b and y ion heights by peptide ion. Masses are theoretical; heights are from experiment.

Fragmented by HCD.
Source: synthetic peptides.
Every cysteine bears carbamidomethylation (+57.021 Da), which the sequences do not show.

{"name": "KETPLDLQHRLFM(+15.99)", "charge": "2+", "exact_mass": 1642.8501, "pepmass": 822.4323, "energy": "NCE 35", "data": [[166.053,100,"y_1"],[258.145,57,"b_2"],[313.122,13,"y_2"],[359.193,68,"b_3"],[538.271,10,"y_8++"],[569.329,7,"b_5"],[582.307,24,"y_4"],[594.813,6,"y_9++"],[643.340,26,"y_10++"],[666.375,7,"b_11++"],[684.356,14,"b_6"],[719.366,32,"y_5"]]}

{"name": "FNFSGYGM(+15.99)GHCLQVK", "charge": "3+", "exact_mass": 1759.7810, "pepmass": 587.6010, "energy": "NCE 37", "data": [[147.113,62,"y_1"],[246.181,36,"y_2"],[262.119,100,"b_2"],[374.240,7,"y_3"],[487.324,7,"y_4"],[494.739,6,"y_8++"],[523.250,10,"y_9++"],[604.781,8,"y_10++"],[647.354,34,"y_5"],[676.808,8,"y_12++"],[784.413,10,"y_6"],[841.435,41,"y_7"],[1045.492,9,"y_9"]]}

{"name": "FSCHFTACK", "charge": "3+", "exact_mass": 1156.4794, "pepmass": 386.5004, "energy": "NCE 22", "data": [[147.113,6,"y_1"],[235.108,3,"b_2"],[266.602,1,"b_4++"],[307.143,3,"y_2"],[313.652,2,"y_5++"],[378.181,4,"y_3"],[382.181,11,"y_6++"],[462.197,26,"y_7++"],[479.228,7,"y_4"],[505.713,100,"y_8++"],[532.197,3,"b_4"],[626.297,10,"y_5"],[679.266,1,"b_5"],[763.356,6,"y_6"]]}

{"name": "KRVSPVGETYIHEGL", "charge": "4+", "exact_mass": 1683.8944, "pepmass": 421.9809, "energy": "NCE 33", "data": [[132.102,100,"y_1"],[189.123,11,"y_2"],[236.156,6,"b_4++"],[284.682,47,"b_5++"],[318.166,4,"y_3"],[334.216,42,"b_6++"],[362.727,31,"b_7++"],[366.190,14,"y_6++"],[384.272,3,"b_3"],[427.248,51,"b_8++"],[455.225,74,"y_4"],[456.586,3,"b_12+++"],[471.304,17,"b_4"],[477.772,33,"b_9++"],[518.607,3,"b_14+++"],[559.304,6,"b_10++"],[568.309,76,"y_5"],[615.846,3,"b_11++"],[667.425,31,"b_6"],[724.446,26,"b_7"],[731.372,31,"y_6"],[832.420,4,"y_7"],[853.489,18,"b_8"]]}

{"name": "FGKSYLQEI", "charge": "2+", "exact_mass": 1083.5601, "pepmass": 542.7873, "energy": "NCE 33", "data": [[132.102,100,"y_1"],[205.097,10,"b_2"],[261.145,13,"y_2"],[333.192,24,"b_3"],[348.689,10,"b_6++"],[389.203,7,"y_3"],[412.719,14,"b_7++"],[420.224,22,"b_4"],[477.240,6,"b_8++"],[502.287,3,"y_4"],[583.287,44,"b_5"],[665.350,2,"y_5"],[696.372,84,"b_6"],[824.430,39,"b_7"],[880.477,5,"y_7"],[937.499,14,"y_8"],[953.473,18,"b_8"]]}

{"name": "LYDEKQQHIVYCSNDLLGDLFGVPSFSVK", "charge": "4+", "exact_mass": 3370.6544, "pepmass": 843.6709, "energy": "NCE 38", "data": [[147.113,9,"y_1"],[246.181,5,"y_2"],[277.155,9,"b_2"],[284.160,1,"y_5++"],[332.687,6,"y_6++"],[333.213,16,"y_3"],[389.193,1,"b_6++"],[392.182,8,"b_3"],[480.282,10,"y_4"],[521.224,4,"b_4"],[521.751,8,"b_8++"],[567.314,7,"y_5"],[578.293,7,"b_9++"],[627.828,7,"b_10++"],[631.953,6,"b_15+++"],[649.319,3,"b_5"],[664.366,100,"y_6"],[709.359,6,"b_11++"],[763.435,9,"y_7"],[777.378,3,"b_6"],[789.375,6,"b_12++"],[820.456,39,"y_8"],[832.891,2,"b_13++"],[889.912,2,"b_14++"],[905.436,4,"b_7"],[947.425,27,"b_15++"],[967.525,24,"y_9"],[1003.967,6,"b_16++"],[1042.495,6,"b_8"],[1060.510,1,"b_17++"],[1080.609,2,"y_10"],[1146.534,2,"b_19++"],[1155.579,8,"b_9"],[1195.636,1,"y_11"],[1252.657,4,"y_12"],[1254.648,12,"b_10"],[1365.741,1,"y_13"],[1417.711,5,"b_11"]]}

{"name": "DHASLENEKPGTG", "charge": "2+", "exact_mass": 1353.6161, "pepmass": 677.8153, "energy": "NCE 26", "data": [[177.087,3,"y_2"],[234.108,2,"y_3"],[253.093,100,"b_2"],[324.130,58,"b_3"],[331.161,67,"y_4"],[411.162,20,"b_4"],[459.256,13,"y_5"],[524.246,11,"b_5"],[561.265,4,"b_10++"],[588.299,5,"y_6"],[589.775,5,"b_11++"],[620.302,25,"y_12++"],[640.299,7,"b_12++"],[653.289,16,"b_6"],[702.342,17,"y_7"],[767.332,5,"b_7"],[831.384,24,"y_8"],[896.374,16,"b_8"],[944.468,14,"y_9"],[1024.469,23,"b_9"],[1031.500,36,"y_10"],[1102.537,41,"y_11"]]}